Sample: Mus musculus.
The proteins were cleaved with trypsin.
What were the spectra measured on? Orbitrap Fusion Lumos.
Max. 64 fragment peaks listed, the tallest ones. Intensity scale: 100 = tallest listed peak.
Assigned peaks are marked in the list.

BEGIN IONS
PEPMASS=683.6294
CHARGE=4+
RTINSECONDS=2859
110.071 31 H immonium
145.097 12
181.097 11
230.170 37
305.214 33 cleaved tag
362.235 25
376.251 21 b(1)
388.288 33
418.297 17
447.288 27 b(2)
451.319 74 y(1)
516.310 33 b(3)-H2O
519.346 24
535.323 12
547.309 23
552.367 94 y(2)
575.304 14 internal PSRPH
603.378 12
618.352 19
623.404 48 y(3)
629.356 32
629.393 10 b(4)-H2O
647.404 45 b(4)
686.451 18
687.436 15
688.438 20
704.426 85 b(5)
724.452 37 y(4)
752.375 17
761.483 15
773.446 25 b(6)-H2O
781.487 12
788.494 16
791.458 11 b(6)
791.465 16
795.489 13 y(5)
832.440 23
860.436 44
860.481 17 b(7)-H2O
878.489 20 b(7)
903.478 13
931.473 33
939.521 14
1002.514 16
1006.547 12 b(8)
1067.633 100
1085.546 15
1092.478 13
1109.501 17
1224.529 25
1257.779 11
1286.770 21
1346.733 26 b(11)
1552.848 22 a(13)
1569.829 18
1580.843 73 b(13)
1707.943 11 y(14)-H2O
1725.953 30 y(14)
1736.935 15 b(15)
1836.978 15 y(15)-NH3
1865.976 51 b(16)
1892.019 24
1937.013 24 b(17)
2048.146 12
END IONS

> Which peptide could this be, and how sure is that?
(tmtpro)-AASLGSSQPSRPHVGEAATATK(tmtpro)
Certainty: 99%

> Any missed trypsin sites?
No, none.

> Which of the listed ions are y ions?
y1, y2, y3, y4, y5 and y14.